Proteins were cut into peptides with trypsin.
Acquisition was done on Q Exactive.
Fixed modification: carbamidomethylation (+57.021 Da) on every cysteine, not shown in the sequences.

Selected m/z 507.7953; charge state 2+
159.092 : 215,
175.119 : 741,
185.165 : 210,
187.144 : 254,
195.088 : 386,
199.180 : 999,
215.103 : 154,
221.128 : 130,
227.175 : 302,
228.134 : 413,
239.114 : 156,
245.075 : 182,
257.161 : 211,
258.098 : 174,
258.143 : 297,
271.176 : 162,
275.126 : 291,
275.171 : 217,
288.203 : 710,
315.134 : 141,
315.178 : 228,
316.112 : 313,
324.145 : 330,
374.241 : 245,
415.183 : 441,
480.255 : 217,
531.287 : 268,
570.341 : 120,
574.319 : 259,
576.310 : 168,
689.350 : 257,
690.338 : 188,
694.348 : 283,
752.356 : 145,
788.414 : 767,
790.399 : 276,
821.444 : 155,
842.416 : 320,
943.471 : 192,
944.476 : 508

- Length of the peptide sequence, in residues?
  Peptide length = 9 residues.

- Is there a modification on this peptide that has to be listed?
  No reportable modification.

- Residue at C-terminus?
  Lysine (K)

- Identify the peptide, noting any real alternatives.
  LLVDEAVQK (very strong, 99%)

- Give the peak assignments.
  199.180 a2, 227.175 b2, 257.161 y2-H2O, 258.143 y2-NH3, 275.171 y2, 316.112 int. DEA, 374.241 y3, 415.183 int. VDEA, 574.319 y5, 689.350 y6, 788.414 y7

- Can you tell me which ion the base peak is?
  At m/z 199.180 the ion is a2, which denotes the first 2 residues (LL), charge 1+, minus CO.

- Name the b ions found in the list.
  b2.

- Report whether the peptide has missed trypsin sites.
  No missed cleavages.